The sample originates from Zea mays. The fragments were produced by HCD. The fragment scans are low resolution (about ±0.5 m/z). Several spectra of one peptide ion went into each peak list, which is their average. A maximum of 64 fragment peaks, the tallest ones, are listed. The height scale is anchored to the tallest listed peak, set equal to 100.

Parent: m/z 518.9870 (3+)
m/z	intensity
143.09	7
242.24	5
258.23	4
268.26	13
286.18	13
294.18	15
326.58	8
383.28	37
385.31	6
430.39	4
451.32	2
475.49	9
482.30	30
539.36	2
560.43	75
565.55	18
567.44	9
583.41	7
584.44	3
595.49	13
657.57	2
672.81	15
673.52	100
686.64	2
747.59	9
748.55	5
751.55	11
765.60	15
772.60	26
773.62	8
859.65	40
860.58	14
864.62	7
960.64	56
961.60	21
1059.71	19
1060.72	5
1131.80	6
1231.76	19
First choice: IPLTAVTSVIDGLKK 99%
PTMs: none; Elemental formula: C71H127N17O21; Bonds covered: 8 of 14
Matched peaks:
ion	m/z
y5	560.43
y6 +I	673.52
y7 +V	772.60
y8 +S	859.65
y8++	430.39
y9 +T	960.64
y10 +V	1059.71
y12 +TA	1231.76
y13++ +L	672.81
b6	595.49
y14-H2O+++	475.49
b8-H2O	765.60
b8-H2O++	383.28
b9-H2O	864.62
a6	567.44
y7 13C	773.62
y8 13C	860.58
y9 13C	961.60
y10 13C	1060.72